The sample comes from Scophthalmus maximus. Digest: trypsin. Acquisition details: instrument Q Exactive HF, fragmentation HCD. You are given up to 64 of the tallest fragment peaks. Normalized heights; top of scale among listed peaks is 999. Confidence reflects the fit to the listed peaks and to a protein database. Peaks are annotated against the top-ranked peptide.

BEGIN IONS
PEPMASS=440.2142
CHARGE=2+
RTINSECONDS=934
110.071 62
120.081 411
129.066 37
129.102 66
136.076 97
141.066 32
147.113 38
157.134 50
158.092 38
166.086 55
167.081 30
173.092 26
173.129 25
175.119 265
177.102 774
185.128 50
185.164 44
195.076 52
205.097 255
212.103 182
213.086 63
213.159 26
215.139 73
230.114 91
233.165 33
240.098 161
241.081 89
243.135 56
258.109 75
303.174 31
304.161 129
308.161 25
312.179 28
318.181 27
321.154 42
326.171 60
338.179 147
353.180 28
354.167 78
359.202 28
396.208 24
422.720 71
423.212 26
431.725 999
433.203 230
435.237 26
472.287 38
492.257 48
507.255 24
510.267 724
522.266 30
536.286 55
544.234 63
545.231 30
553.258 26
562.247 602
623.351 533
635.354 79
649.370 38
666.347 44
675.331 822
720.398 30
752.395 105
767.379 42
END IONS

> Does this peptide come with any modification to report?
No.

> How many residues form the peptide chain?
7 residues long.

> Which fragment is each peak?
y1 +R = 175.119, y2 +E = 304.161, y3 +E = 433.203, y4 +E = 562.247, y5 +L = 675.331, b2 +GF = 205.097, b3 +L = 318.181, y1-NH3 = 158.092, y4-H2O = 544.234, a2 = 177.102, internal LE-CO = 215.139, internal LE = 243.135, immonium F = 120.081

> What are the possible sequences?
1) GFLEEER (almost certain)
Apparently also in the isolation window: GTALTLM[Oxidation]R [z=2] - b3 = 230.114, y3 = 435.237, y4 = 536.286, y5 = 649.370